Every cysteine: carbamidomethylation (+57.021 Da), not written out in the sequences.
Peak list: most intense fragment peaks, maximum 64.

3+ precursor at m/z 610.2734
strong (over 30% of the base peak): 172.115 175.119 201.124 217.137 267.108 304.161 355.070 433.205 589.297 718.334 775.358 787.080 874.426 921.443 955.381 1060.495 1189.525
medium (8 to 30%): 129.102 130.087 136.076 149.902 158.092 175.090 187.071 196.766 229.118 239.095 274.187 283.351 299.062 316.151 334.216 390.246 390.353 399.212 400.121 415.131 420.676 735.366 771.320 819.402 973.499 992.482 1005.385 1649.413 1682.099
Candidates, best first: {"MLEEHEGEVGEGVEER": "near certain"}
PTMs: none; Molecular formula: C74H117N21O31S; Calculated mass: 1827.7945 Da; Explained intensity: 54%; Bond coverage: 9 of 15; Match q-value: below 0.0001; Taxon: Dicentrarchus labrax; Observed mass: 1827.798 Da
What each peak is: 175.12: y1 | 304.16: y2 | 433.21: y3 | 589.30: y5 | 718.33: y6 | 775.36: y7 | 874.43: y8 | 1060.50: y10 | 1189.53: y11 | 955.38: b8 | 158.09: y1-NH3 | 217.14: a2 | 187.07: internal-EG | 201.12: internal-EV-CO | 229.12: internal-EV | 267.11: internal-EH

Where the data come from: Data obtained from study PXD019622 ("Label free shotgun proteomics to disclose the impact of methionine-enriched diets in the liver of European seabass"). Organism(s): Dicentrarchus labrax. Recorded for this sample: material: liver; time: 85 days of feeding. Proteins were proteolysed with trypsin. Instrument = Q Exactive.